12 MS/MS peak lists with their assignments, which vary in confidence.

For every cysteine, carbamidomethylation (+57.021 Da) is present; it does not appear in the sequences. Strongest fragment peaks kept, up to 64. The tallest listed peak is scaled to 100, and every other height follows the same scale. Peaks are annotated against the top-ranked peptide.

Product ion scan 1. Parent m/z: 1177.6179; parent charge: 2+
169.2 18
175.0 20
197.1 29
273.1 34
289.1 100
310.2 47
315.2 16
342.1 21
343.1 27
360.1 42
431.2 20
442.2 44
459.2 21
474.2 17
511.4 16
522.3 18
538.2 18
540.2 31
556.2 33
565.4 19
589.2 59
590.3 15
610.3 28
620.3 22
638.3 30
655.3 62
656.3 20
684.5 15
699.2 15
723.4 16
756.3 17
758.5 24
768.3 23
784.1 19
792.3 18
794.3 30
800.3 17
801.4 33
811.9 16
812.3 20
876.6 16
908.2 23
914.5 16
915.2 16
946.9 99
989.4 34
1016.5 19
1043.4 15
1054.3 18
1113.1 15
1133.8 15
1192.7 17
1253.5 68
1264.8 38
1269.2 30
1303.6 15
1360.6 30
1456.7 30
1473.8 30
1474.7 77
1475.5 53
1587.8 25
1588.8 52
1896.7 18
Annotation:
175.0 y1 +R
289.1 y2 +N
474.2 y4 +AN
589.2 y5 +N[Deamidated]
801.4 y7 +VL
914.5 y8 +I
1473.8 y14
459.2 b5
556.2 b6 +P
655.3 b7 +V
768.3 b8 +I
1456.7 y14-NH3
169.2 b2-H2O
442.2 b5-NH3
538.2 b6-H2O
638.3 b7-NH3
431.2 a5
590.3 y5 13C
656.3 b7 13C
Shortlist:
* VSTGNPVIINGTEGTIVLN[Deamidated]ANNR (favoured, 70%)
* VSTGNPVIINGTEGTIVLNAN[Deamidated]NR (outside chance, 25%)
Organism: Trichodesmium erythraeum; Measured neutral mass: 2353.221 Da

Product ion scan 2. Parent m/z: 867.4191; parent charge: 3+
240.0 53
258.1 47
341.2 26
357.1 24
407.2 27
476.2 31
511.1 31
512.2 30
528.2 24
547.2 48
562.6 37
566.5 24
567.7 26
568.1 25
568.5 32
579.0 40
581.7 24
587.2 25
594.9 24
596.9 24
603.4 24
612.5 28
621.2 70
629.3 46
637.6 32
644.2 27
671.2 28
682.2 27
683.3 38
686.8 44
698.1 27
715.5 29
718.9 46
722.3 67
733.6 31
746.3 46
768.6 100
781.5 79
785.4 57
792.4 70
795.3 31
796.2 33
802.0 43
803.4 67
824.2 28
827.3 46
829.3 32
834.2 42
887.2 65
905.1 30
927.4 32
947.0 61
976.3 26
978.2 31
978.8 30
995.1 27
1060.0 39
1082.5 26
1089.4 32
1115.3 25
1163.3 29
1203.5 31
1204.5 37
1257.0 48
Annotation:
476.2 y4
547.2 y5 +A
746.3 y7 +AQ
976.3 y9 +TQ[Deamidated]
1089.4 y10 +L
1203.5 y11 +N
528.2 b5
629.3 b6 +T
407.2 b8^2 +AL
1163.3 b22^2
682.2 b7-H2O
Shortlist:
* QQEAATALAEQQQNLTQ[Deamidated]AQAEAEK (uncertain, 60%)
* QQEAATALAEQQQN[Deamidated]LTQAQAEAEK (outside chance, 15%)
* QQEAATALAEQQQNLTQAQ[Deamidated]AEAEK (outside chance, 10%)
Organism: Trichodesmium erythraeum; Measured neutral mass: 2599.235 Da

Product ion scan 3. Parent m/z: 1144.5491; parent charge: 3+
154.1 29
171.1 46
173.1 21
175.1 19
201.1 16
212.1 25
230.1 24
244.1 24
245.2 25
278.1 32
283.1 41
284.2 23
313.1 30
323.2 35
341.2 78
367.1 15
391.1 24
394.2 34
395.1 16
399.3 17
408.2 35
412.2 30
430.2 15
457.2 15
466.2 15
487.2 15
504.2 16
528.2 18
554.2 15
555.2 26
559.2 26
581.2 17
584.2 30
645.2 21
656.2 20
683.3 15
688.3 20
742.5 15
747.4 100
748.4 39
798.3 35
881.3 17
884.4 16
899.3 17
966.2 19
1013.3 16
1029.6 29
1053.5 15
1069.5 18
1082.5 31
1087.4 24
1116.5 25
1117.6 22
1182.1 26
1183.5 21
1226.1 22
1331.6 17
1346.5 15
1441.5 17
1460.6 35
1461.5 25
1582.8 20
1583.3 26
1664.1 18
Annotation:
244.1 y2 +PK
487.2 y5 +GDA
747.4 y7 +PY
884.4 y8 +H
1069.5 y10 +AN
1183.5 y11 +N
1346.5 y12 +Y
1460.6 y13 +N
230.1 b3 +AGT
212.1 b3-H2O
412.2 b5-H2O or y4-H2O
430.2 y4 or b5
748.4 y7 13C
1461.5 y13 13C
Shortlist:
* AGTVTPFYFQDTITSELVNYNANHPYGDAPK selected as M+1 (probable, 90%)
Cleavages seen: 9 of 30; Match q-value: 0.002; Organism: Trichodesmium erythraeum; Measured neutral mass: 3430.625 Da (M+1 peak)

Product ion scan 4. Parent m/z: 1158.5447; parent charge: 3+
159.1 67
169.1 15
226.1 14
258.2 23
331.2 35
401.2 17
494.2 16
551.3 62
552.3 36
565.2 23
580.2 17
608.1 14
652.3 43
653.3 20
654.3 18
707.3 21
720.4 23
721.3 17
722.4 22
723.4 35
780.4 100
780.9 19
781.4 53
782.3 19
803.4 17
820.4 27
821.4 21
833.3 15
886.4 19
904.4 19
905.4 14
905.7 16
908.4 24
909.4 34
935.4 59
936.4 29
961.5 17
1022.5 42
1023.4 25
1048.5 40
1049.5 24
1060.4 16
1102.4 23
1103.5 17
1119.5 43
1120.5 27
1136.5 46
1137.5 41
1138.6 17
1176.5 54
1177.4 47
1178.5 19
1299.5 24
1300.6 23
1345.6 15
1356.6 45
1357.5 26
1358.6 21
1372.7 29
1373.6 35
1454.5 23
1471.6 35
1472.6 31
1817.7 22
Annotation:
331.2 y3 +GVR
494.2 y4 +Y
551.3 y5 +G
652.3 y6 +T
723.4 y7 +A
780.4 y8 +G
908.4 y9 +Q
1022.5 y10 +N
1136.5 y11 +N
1299.5 y12 +Y
1356.6 y13 +G
1471.6 y14 +N[Deamidated]
909.4 y17^2 +DTE
707.3 b6
820.4 b7 +L
935.4 b8 +D
1048.5 b9 +I
1119.5 b10 +A
1176.5 b11 +G
1372.7 b13 +PV
1454.5 y14-NH3
803.4 b7-NH3
1102.4 b10-NH3
159.1 W immonium
653.3 y6 13C
936.4 b8 13C
1023.4 y10 13C
1049.5 b9 13C
1103.5 b10-NH3 13C
1120.5 b10 13C
1137.5 y11 13C
1177.4 b11 13C
1300.6 y12 13C
1357.5 y13 13C
1472.6 y14 13C
Shortlist:
* NTPWAHLDIAGPVWVDTEN[Deamidated]GYNNQGATGYGVR (uncertain, 50%)
* NTPWAHLDIAGPVWVDTENGYN[Deamidated]NQGATGYGVR (outside chance, 25%)
* NTPWAHLDIAGPVWVDTENGYNN[Deamidated]QGATGYGVR (outside chance, 15%)
Organism: Trichodesmium erythraeum; Measured neutral mass: 3472.612 Da

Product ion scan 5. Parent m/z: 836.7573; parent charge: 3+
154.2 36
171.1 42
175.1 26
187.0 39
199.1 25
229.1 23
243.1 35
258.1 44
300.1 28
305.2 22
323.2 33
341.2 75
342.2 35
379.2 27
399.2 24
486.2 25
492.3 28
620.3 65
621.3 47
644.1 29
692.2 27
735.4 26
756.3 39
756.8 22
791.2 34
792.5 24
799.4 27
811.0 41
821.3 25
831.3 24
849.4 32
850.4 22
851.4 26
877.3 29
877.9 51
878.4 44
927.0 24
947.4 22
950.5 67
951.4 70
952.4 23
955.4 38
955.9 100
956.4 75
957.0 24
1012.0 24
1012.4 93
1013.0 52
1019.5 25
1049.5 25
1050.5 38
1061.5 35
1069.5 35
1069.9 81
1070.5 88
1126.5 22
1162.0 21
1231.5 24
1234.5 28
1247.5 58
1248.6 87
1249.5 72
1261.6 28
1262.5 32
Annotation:
175.1 y1 +R
379.2 y3 +GF
492.3 y4 +I
620.3 y5 +Q
735.4 y6 +D
849.4 y7 +N
950.5 y8 +T
1049.5 y9 +V
1247.5 y11 +PT
877.9 y15^2
927.0 y16^2 +V
955.9 y17^2 +G
1012.4 y18^2 +L
1069.9 y19^2 +D
1126.5 y20^2 +L
1162.0 y21^2 +A
187.0 b2 +AD
258.1 b3 +A
486.2 b5 +LD
300.1 b6^2 +L
1019.5 b10
1261.6 b12 +LE
305.2 y2-NH3
831.3 y7-H2O
821.3 y14^2 or b16-H2O^2
Shortlist:
* ADALDLGVIELEPTVTNDQIGFR, carrying a sodium ion in place of a proton (+21.982 Da) at an undetermined site (probable, 90%)
Organism: Trichodesmium erythraeum; Measured neutral mass: 2507.250 Da

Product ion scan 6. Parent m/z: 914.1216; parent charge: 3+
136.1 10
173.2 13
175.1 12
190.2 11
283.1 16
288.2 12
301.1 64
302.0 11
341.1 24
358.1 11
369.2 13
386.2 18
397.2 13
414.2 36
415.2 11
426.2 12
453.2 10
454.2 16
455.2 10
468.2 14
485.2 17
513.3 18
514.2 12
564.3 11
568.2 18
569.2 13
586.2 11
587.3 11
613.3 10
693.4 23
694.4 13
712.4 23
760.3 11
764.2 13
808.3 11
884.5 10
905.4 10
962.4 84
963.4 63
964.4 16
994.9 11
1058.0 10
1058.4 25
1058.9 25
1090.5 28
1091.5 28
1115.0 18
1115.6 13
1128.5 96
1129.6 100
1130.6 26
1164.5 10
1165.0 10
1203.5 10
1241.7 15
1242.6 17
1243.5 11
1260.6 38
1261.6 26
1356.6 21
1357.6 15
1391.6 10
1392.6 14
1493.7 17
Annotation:
175.1 y1 +R
288.2 y2 +I
564.3 y4 +FE
693.4 y5 +E
808.3 y6 +D
962.4 y8 +PG
1090.5 y9 +K
1203.5 y10 +L
1260.6 y11 +G
1391.6 y12 +M
1058.4 y19^2
1115.0 y20^2 +I
1164.5 y21^2 +V
173.2 b2 +N[Deamidated]G
301.1 b3 +Q
414.2 b4 +I
513.3 b5 +V
1242.6 y11-H2O
283.1 b3-H2O
397.2 b4-NH3
760.3 b15-H2O^2
386.2 a4
485.2 a5
136.1 Y immonium
415.2 b4 13C
694.4 y5 13C
963.4 y8 13C
1243.5 y11-H2O 13C
1261.6 y11 13C
Shortlist:
* N[Deamidated]GQIVIGATYTETMGLKPGDEFEIR (uncertain, 40%)
Measured neutral mass: 2739.343 Da

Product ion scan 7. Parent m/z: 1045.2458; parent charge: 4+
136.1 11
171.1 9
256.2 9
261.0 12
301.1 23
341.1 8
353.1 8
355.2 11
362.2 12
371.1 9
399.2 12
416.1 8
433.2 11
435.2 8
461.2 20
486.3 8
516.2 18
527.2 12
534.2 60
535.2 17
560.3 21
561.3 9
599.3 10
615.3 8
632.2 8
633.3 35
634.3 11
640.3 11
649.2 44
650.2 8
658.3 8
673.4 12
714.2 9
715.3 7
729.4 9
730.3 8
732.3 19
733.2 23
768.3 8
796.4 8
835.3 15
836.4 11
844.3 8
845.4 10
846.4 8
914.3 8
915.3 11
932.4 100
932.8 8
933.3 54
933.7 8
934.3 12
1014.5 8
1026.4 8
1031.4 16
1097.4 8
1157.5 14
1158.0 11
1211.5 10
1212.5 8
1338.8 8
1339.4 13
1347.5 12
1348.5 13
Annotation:
261.0 y2 +NK
649.2 y6
835.3 y7 +W
932.4 y8 +P
1031.4 y9 +V
1347.5 y12 +GCV
1157.5 y21^2
1338.8 y24^2 +AEY
371.1 b4
633.3 b6 +YV
732.3 b7 +V
845.4 b8 +I
632.2 y6-NH3
914.3 y8-H2O
915.3 y8-NH3
353.1 b4-H2O
615.3 b6-H2O
714.2 b7-H2O
534.2 y5 or b5
136.1 Y immonium
634.3 b6 13C
650.2 y6 13C
1348.5 y12 13C
Shortlist:
* GDPTYVVIEGEQTLAEYGLNAVCTHLGCVVPWN[Deamidated]GSENK (outside chance, 35%)
* GDPTYVVIEGEQTLAEYGLNAVCTHLGCVVPWNGSEN[Deamidated]K (outside chance, 20%)
Measured neutral mass: 4176.954 Da

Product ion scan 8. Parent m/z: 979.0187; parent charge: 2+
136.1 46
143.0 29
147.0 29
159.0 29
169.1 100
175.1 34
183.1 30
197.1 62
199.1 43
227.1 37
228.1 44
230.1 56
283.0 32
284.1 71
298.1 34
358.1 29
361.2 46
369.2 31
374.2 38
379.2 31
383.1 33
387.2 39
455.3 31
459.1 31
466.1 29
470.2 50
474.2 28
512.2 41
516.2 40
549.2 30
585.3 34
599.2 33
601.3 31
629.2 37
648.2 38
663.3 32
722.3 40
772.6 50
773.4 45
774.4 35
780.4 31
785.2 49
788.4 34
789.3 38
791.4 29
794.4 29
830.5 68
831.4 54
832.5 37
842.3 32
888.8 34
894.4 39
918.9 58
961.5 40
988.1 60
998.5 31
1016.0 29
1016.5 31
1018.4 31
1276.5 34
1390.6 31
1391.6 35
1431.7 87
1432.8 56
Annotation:
147.0 y1 +K
361.2 y3 +IT
474.2 y4 +L
830.5 y8
961.5 y9 +M
1390.6 y13
549.2 b6-H2O
143.0 a2
Shortlist:
* GIPVSLN[Deamidated]GQEMGGIELITK (uncertain, 60%)
* GIPVSLNGQ[Deamidated]EMGGIELITK (outside chance, 25%)
Organism: Trichodesmium erythraeum; Measured neutral mass: 1956.023 Da

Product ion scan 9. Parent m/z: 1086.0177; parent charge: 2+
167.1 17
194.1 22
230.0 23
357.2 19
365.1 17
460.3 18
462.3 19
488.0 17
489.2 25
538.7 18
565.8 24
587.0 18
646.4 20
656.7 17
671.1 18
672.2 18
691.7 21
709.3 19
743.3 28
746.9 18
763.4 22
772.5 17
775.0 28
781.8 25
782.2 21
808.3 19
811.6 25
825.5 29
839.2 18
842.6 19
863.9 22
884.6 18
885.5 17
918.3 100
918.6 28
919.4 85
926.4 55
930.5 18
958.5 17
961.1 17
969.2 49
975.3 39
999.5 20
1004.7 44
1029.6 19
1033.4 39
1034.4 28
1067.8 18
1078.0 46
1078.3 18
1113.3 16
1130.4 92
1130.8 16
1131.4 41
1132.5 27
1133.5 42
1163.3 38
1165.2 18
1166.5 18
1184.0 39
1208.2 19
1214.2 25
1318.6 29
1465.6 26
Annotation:
646.4 y5
918.3 y8 +GSQ
1033.4 y9 +N[Deamidated]
1130.4 y10 +P
565.8 y10^2
1318.6 y12 +ST
1465.6 y13 +F
230.0 b2 +QT
1113.3 y10-NH3
488.0 b4-H2O
489.2 b4-NH3
365.1 a3
1078.0 p-NH3^2
1034.4 y9 13C
Shortlist:
* QTYIAEFSTPN[Deamidated]GSQQIETR (uncertain, 50%)
* QTYIAEFSTPNGSQ[Deamidated]QIETR (outside chance, 20%)
Measured neutral mass: 2170.021 Da

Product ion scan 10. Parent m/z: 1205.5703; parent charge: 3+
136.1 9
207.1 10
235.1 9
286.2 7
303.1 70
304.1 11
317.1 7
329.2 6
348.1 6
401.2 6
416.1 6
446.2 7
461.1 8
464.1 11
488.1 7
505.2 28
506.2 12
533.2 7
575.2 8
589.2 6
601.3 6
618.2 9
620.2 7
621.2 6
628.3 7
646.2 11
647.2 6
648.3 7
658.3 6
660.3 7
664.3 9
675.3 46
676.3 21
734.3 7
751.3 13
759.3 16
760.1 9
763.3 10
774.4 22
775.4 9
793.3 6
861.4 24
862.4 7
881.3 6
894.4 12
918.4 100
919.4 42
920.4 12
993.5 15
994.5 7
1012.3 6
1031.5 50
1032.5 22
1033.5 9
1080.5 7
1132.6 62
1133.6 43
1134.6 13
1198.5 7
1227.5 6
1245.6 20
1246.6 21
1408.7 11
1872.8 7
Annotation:
303.1 y2 +QR
505.2 y4 +SD
618.2 y5 +I
675.3 y6 +G
774.4 y7 +V
861.4 y8 +S
918.4 y9 +G
1031.5 y10 +L
1132.6 y11 +T
1245.6 y12 +L
1408.7 y13 +Y
235.1 b2 +AY
348.1 b3 +L
533.2 b5 +GK
648.3 b6 +D
763.3 b7 +D
894.4 b8 +M
993.5 b9 +V
1080.5 b10 +S
759.3 b14^2
286.2 y2-NH3
401.2 y3-NH3
488.1 y4-NH3
601.3 y5-NH3
658.3 y6-NH3
1227.5 y12-H2O
1872.8 b17-H2O
207.1 a2
620.2 a6
136.1 Y immonium
506.2 y4 13C
676.3 y6 13C
775.4 y7 13C
862.4 y8 13C
919.4 y9 13C
994.5 b9 13C
1032.5 y10 13C
1133.6 y11 13C
Shortlist:
* AYLGKDDMVSN[Deamidated]GYTNIFSNDYLTLGSVGISDQR (favoured, 65%)
* AYLGKDDMVSNGYTNIFSN[Deamidated]DYLTLGSVGISDQR (outside chance, 15%)
* AYLGKDDMVSNGYTN[Deamidated]IFSNDYLTLGSVGISDQR (outside chance, 10%)
Organism: Trichodesmium erythraeum; Measured neutral mass: 3613.689 Da

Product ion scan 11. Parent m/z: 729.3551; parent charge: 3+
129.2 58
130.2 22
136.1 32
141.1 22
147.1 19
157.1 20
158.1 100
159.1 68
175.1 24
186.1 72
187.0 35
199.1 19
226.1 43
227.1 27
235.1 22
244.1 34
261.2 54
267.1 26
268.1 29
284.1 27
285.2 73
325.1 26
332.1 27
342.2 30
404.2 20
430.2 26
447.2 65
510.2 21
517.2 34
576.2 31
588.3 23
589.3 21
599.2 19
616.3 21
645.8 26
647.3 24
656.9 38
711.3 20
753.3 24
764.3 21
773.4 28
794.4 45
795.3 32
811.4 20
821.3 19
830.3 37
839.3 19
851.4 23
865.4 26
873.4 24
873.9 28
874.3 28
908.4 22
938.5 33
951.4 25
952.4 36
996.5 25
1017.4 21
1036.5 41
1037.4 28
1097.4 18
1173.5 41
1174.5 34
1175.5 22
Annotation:
147.1 y1 +K
261.2 y2 +N
447.2 y3 +W
576.2 y4 +E
647.3 y5 +A
794.4 y6 +F
1036.5 y8 +EI
1173.5 y9 +H
830.3 y13^2
873.9 y14^2 +S
951.4 y16^2 +GV
186.1 b2 +NA
285.2 b3 +V
342.2 b4 +G
244.1 y2-NH3
430.2 y3-NH3
267.1 b3-H2O
268.1 b3-NH3
325.1 b4-NH3
996.5 b10-NH3
158.1 a2
159.1 W immonium
1037.4 y8 13C
1174.5 y9 13C
Shortlist:
* NAVGVSN[Deamidated]EQLHEIFAEWNK (uncertain, 60%)
* NAVGVSNEQ[Deamidated]LHEIFAEWNK (outside chance, 25%)
Organism: Trichodesmium erythraeum; Measured neutral mass: 2185.043 Da

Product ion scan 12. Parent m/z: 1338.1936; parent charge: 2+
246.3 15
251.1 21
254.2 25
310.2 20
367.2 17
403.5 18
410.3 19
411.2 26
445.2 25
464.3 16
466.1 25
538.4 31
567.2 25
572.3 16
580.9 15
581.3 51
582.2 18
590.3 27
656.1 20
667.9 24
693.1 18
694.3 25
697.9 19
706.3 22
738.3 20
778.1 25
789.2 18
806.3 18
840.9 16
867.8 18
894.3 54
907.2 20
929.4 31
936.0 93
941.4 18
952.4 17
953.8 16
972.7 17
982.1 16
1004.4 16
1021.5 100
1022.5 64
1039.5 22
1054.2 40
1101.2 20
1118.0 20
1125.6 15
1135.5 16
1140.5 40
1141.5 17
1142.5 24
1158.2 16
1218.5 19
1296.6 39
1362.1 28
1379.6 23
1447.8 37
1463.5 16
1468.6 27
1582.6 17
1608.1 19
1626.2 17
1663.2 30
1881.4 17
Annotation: none
Shortlist: unidentified
Measured neutral mass: 2674.373 Da

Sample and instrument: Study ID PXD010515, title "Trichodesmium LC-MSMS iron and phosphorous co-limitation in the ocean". The analysed material came from Trichodesmium erythraeum IMS101. Sample conditions: strain: IMS101. Proteins were cut into peptides with trypsin. Note that the instrument was Orbitrap Fusion. MS2 resolution: low (0.5 m/z tolerance).